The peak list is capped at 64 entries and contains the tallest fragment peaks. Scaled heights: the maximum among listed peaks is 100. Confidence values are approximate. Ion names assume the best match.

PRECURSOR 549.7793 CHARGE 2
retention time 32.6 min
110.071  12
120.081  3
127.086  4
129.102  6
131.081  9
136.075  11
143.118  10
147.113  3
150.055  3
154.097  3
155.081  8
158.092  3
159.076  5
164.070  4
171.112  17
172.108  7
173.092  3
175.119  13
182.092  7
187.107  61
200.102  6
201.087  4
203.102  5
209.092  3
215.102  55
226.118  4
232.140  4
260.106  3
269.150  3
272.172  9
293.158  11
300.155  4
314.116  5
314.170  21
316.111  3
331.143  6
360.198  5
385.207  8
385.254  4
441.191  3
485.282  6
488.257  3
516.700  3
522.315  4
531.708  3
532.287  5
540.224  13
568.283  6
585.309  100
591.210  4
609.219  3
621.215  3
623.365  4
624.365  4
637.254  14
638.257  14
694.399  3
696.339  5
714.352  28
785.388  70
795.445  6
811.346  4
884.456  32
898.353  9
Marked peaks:
175.119,y1
232.140,y2
360.198,y3
488.257,y4
585.309,y5
293.158,y5²⁺
714.352,y6
785.388,y7
884.456,y8
215.102,b2
314.170,b3
385.207,b4
158.092,y1-NH3
568.283,y5-NH3
696.339,y6-H2O
187.107,a2
143.118,internal VA-CO
171.112,internal VA
173.092,internal AE-CO
201.087,internal AE
226.118,internal PQ
300.155,internal VAE
Proposed peptides:
1. DVVAEPQQGR (prob. 99%)
Chemical formula: C45H75N15O17; Theoretical neutral mass: 1097.5465 Da; Matched intensity: 66%; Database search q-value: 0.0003; Neutral mass: 1097.544 Da; Residues whose order the peaks leave open: D1-V2

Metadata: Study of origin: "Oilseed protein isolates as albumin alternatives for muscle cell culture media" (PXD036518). Experimental condition: organism: Brassica napus; material: rapeseed protein isolate; extract: alkaline extraction, acid precipitation, soluble at pH 7.2, ultrafiltration 3 kDa. The proteins had been digested by trypsin. Setup: Orbitrap Exploris 480, HCD.